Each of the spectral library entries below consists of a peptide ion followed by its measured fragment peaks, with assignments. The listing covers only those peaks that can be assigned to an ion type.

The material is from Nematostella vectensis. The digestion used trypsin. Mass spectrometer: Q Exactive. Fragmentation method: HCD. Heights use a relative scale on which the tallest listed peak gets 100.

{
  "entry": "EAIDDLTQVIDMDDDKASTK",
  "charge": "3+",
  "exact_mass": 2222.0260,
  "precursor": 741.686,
  "peak_list": [[157.134, 21, "internal AI-CO"], [173.093, 80, "a(2)"], [183.077, 44, "b(2)-H2O"], [185.129, 18, "internal AI"], [185.166, 33, "internal VI-CO"], [200.140, 24, "internal KA"], [201.088, 91, "b(2)"], [201.124, 35, "internal ID-CO"], [213.160, 27, "internal VI"], [215.140, 20, "internal LT"], [228.136, 23, "internal QV"], [229.119, 44, "internal ID"], [230.114, 62, "internal TQ"], [296.162, 40, "b(3)-H2O"], [329.183, 38, "internal TQV"], [344.147, 73, "internal IDD"], [445.196, 26, "internal DDLT"], [456.246, 24, "internal QVID"], [526.214, 42, "b(5)-H2O"], [534.327, 18, "y(5)"], [563.245, 32, "y(10)(2+)"], [619.785, 17, "y(11)(2+)"], [669.323, 21, "y(12)(2+)"], [724.839, 24, "y(13)-NH3(2+)"], [733.347, 19, "y(13)(2+)"], [764.386, 22, "y(7)"], [783.870, 32, "y(14)(2+)"], [784.371, 40, "y(14)(2+) M+1"], [879.408, 24, "y(8)"], [955.443, 43, "y(17)(2+)"], [1010.449, 30, "y(9)"], [1125.479, 100, "y(10)"], [1238.561, 93, "y(11)"], [1337.625, 53, "y(12)"]]
}
Assignment confidence: 0.99